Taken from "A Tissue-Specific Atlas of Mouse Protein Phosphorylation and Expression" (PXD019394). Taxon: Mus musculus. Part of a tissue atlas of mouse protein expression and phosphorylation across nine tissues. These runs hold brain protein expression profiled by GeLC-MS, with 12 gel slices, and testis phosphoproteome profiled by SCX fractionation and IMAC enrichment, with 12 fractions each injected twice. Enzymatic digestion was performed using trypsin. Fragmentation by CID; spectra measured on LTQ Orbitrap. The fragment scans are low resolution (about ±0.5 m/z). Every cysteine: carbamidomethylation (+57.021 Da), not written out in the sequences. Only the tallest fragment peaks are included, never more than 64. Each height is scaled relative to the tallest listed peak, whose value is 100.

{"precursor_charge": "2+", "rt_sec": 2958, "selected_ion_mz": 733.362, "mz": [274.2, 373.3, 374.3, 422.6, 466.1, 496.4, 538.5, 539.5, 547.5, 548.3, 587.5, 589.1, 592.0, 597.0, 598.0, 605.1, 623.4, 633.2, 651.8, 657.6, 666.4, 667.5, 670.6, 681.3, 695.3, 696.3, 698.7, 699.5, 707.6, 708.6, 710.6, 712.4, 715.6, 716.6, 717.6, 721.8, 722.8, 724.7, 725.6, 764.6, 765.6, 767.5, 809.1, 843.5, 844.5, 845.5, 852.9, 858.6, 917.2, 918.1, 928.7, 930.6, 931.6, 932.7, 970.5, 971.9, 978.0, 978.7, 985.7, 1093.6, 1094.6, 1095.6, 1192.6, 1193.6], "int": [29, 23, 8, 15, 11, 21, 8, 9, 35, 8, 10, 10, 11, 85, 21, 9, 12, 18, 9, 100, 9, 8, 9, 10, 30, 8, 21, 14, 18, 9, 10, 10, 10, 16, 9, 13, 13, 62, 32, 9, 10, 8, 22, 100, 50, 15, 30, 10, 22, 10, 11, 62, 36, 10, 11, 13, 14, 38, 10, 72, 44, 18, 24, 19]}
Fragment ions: 496.4 (y4) | 633.2 (y5 +H) | 843.5 (y7 +PL) | 930.6 (y8 +S) | 466.1 (y8^2+) | 1093.6 (y9 +Y) | 547.5 (y9^2+) | 1192.6 (y10 +V) | 597.0 (y10^2+) | 274.2 (b2 +SW) | 373.3 (b3 +V) | 623.4 (b5 +YS) | 970.5 (b8 +PLH) | 724.7 (parent-H2O^2+) | 374.3 (b3 iso1) | 844.5 (y7 iso1) | 931.6 (y8 iso1) | 1094.6 (y9 iso1) | 1193.6 (y10 iso1)
Shortlist:
#1 SWVYSPLHYSAR [0.99]
Modifications: none
Molecular formula: C69H96N18O18
Matched intensity: 50%
Bonds covered: 6 of 11
Source protein: Phosphatidylinositol 4-phosphate 5-kinase type-1 gamma (Pip5k1c, O70161)
Protein positions: 641-652
Protein's organism: Mus musculus
Neutral mass: 1464.709 Da
Order not shown by the fragments: S1-W2, P6-L7, Y9-R12